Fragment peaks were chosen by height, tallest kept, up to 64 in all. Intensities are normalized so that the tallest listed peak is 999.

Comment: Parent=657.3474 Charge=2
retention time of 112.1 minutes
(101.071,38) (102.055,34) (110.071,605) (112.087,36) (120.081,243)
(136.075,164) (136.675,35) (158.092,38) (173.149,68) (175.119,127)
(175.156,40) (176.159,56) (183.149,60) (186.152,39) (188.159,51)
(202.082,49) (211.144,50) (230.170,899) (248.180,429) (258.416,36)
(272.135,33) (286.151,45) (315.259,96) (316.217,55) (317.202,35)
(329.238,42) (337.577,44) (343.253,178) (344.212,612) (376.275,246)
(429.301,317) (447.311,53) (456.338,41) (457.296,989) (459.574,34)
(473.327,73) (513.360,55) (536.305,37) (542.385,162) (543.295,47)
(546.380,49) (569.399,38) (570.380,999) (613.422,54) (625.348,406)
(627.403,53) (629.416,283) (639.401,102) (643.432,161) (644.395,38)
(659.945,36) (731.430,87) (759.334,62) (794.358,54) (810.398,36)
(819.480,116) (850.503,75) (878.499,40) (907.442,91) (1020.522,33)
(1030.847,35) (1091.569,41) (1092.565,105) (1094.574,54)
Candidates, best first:
#1 [TMT6plex]-LLGMSFM[Oxidation]NR (prob. 90%)
PTMs: a TMT 6/10/11-plex tag on the N-terminus and oxidation on M7; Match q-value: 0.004; Protein: Leucyl-cystinyl aminopeptidase (Lnpep, Q8C129); Protein positions: 76-84; Observed mass: 1312.680 Da; Order taken from the database: M7-N8
Peak identities:
(101.071,38) [n/a] (102.055,34) [n/a] (110.071,605) [n/a] (112.087,36) [Imm-R-NH3] (120.081,243) [Imm-F]
(136.075,164) [n/a] (136.675,35) [n/a] (158.092,38) [y(1)-NH3] (173.149,68) [n/a] (175.119,127) [y(1)]
(175.156,40) [n/a] (176.159,56) [n/a] (183.149,60) [n/a] (186.152,39) [n/a] (188.159,51) [n/a]
(202.082,49) [n/a] (211.144,50) [n/a] (230.170,899) [intact tag] (248.180,429) [n/a] (258.416,36) [n/a]
(272.135,33) [y(2)-NH3] (286.151,45) [n/a] (315.259,96) [a(1)] (316.217,55) [n/a] (317.202,35) [n/a]
(329.238,42) [n/a] (337.577,44) [n/a] (343.253,178) [b(1)] (344.212,612) [n/a] (376.275,246) [n/a]
(429.301,317) [n/a] (447.311,53) [n/a] (456.338,41) [b(2)] (457.296,989) [n/a] (459.574,34) [n/a]
(473.327,73) [n/a] (513.360,55) [b(3)] (536.305,37) [n/a] (542.385,162) [n/a] (543.295,47) [n/a]
(546.380,49) [n/a] (569.399,38) [n/a] (570.380,999) [n/a] (613.422,54) [n/a] (625.348,406) [prec-CH4SO++]
(627.403,53) [n/a] (629.416,283) [n/a] (639.401,102) [n/a] (643.432,161) [n/a] (644.395,38) [b(4)]
(659.945,36) [n/a] (731.430,87) [b(5)] (759.334,62) [n/a] (794.358,54) [y(7)-CH4SO] (810.398,36) [n/a]
(819.480,116) [n/a] (850.503,75) [a(6)] (878.499,40) [b(6)] (907.442,91) [y(8)-CH4SO] (1020.522,33) [n/a]
(1030.847,35) [n/a] (1091.569,41) [n/a] (1092.565,105) [n/a] (1094.574,54) [n/a]

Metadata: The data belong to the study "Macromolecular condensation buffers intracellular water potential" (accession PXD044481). Sample source (organism): Mus musculus. Lysis in urea, Lys-C/trypsin digestion, TMT10plex labelling, pooled, basic pH reverse-phase fractionation into 18 fractions, nanoLC-MS/MS on Q Exactive Plus, data-dependent acquisition. For digestion, trypsin was used. For these spectra the fragmentation method was HCD.